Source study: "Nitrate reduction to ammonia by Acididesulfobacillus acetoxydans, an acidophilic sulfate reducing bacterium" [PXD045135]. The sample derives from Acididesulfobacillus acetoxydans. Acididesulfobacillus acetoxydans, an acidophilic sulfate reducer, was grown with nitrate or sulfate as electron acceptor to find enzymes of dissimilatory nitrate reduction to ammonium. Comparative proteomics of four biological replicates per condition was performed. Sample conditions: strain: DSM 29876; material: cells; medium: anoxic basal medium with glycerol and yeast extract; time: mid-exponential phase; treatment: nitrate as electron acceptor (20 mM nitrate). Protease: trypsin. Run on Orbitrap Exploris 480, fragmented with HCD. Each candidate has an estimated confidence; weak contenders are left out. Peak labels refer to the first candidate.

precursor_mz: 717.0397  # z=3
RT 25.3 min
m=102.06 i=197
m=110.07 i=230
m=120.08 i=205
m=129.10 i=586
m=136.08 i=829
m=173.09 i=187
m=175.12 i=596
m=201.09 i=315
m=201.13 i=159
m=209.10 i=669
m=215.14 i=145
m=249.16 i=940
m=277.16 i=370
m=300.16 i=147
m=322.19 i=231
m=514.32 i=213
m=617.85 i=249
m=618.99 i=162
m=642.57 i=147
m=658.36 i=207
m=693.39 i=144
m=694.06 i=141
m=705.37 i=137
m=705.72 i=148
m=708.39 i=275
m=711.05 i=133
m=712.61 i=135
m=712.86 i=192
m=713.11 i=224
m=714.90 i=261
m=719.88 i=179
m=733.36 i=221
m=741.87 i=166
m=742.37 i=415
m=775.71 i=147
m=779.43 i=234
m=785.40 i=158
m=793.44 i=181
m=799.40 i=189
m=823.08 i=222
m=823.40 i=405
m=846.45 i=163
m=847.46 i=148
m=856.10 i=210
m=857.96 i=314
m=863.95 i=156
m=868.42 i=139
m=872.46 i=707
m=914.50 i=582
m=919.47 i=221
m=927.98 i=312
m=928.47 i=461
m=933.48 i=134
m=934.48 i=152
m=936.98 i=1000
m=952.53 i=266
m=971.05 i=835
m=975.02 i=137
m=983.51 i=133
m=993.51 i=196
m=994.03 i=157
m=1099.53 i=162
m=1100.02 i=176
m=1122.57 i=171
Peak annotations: 175.12 y1 +R, 658.36 y11^2, 714.90 y12^2 +L, 779.43 y13^2 +E, 872.46 y15^2 +GE, 936.98 y16^2 +E, 993.51 y17^2 +L, 277.16 b2 +YL, 863.95 y15-NH3^2, 927.98 y16-H2O^2, 928.47 y16-NH3^2, 249.16 a2, 300.16 int(LEG), 102.06 immonium E, 136.08 immonium Y
Peptide call: YLEGEELTEEEIRGGIRR 90%
Molecular formula: C91H149N27O33 | Calculated monoisotopic mass: 2148.0811 Da | Precursor mass error: +7.5 ppm | Cleavages seen: 7 of 17 | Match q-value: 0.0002 | Observed mass: 2148.097 Da | Residues whose order the peaks leave open: G4-E5, T8-R17